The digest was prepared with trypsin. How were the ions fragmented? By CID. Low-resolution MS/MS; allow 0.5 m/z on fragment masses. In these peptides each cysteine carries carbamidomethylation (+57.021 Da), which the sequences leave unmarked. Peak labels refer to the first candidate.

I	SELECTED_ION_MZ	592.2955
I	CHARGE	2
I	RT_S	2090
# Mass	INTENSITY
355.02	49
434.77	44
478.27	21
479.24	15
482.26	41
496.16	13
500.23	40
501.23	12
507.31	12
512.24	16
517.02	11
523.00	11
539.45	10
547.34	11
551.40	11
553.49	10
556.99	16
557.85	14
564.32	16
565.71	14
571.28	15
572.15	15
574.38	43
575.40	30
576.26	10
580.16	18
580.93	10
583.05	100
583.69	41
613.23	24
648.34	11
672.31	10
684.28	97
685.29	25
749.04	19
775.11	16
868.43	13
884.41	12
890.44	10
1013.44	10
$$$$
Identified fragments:
y(4)	512.24
y(5) +T	613.23
y(6) +A	684.28
y(8) +TV	884.41
y(9) +E	1013.44
y(9) 2+	507.31
b(5)	500.23
b(6) +A	571.28
b(7) +T	672.31
b(5)-H2O	482.26
parent-H2O 2+	583.05
b(5) iso1	501.23
y(6) iso1	685.29
Match: GIETVATYDSK
Estimated probability: 0.99
Modifications: none | Formula: C51H82N12O20 | Calculated mass: 1182.5768 Da | Precursor error: -0.3 ppm | Explained intensity: 45% | Backbone bonds with an ion: 5 of 10 | Measured neutral mass: 1182.576 Da